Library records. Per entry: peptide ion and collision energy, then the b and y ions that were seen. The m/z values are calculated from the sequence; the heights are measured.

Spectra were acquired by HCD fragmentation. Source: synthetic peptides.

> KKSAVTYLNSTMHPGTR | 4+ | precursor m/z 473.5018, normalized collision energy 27
BEGIN PEAKS
(129.102; 588) <b2++>
(175.119; 216) <y1+>
(215.624; 51) <y4++>
(284.154; 67) <y5++>
(308.195; 41) <b6++>
(349.674; 31) <y6++>
(371.854; 48) <y10+++>
(389.727; 92) <b7++>
(400.198; 79) <y7++>
(415.266; 64) <b4+>
(426.208; 91) <y11+++>
(430.241; 413) <y4+>
(443.714; 287) <y8++>
(500.735; 999) <y9++>
(503.290; 53) <b9++>
(514.335; 124) <b5+>
(539.280; 49) <b15+++>
(557.277; 662) <y10++>
(567.300; 145) <y5+>
(615.382; 113) <b6+>
(638.809; 271) <y11++>
(689.333; 126) <y12++>
(698.340; 105) <y6+>
(778.446; 182) <b7+>
(799.388; 112) <y7+>
(886.420; 73) <y8+>
END PEAKS

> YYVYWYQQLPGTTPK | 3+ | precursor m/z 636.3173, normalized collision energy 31
BEGIN PEAKS
(147.113; 365) <y1+>
(244.166; 651) <y2+>
(300.671; 254) <y6++>
(327.134; 999) <b2+>
(345.213; 57) <y3+>
(426.202; 647) <b3+>
(485.272; 217) <y9++>
(589.266; 230) <b4+>
(600.335; 728) <y6+>
(713.419; 46) <y7+>
(775.345; 526) <b5+>
(841.478; 59) <y8+>
(938.408; 272) <b6+>
(1066.467; 87) <b7+>
(1194.526; 137) <b8+>
END PEAKS

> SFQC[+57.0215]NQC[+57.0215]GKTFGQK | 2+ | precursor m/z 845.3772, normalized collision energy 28
BEGIN PEAKS
(147.113; 236) <y1+>
(235.108; 414) <b2+>
(332.193; 568) <y3+>
(363.166; 413) <b3+>
(479.261; 329) <y4+>
(580.309; 702) <y5+>
(664.298; 572) <y11++>
(728.327; 999) <y12++>
(765.298; 226) <b6+>
(765.425; 269) <y7+>
(801.861; 204) <y13++>
(925.456; 684) <y8+>
(1053.515; 232) <y9+>
(1167.557; 511) <y10+>
(1211.493; 276) <b10+>
(1327.588; 717) <y11+>
(1358.562; 207) <b11+>
END PEAKS

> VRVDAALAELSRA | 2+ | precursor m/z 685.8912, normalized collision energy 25
BEGIN PEAKS
(246.156; 51) <y2+>
(256.177; 150) <b2+>
(355.245; 69) <b3+>
(446.272; 405) <y4+>
(463.259; 63) <b9++>
(470.272; 999) <b4+>
(519.801; 45) <b10++>
(541.309; 70) <b5+>
(558.306; 48) <y11++>
(563.317; 40) <b11++>
(575.315; 56) <y5+>
(636.357; 67) <y12++>
(641.367; 677) <b12++>
(646.352; 137) <y6+>
(725.430; 80) <b7+>
(759.436; 83) <y7+>
(796.468; 58) <b8+>
(830.473; 103) <y8+>
(901.510; 729) <y9+>
(925.510; 312) <b9+>
(1016.537; 130) <y10+>
(1038.594; 56) <b10+>
(1115.605; 197) <y11+>
END PEAKS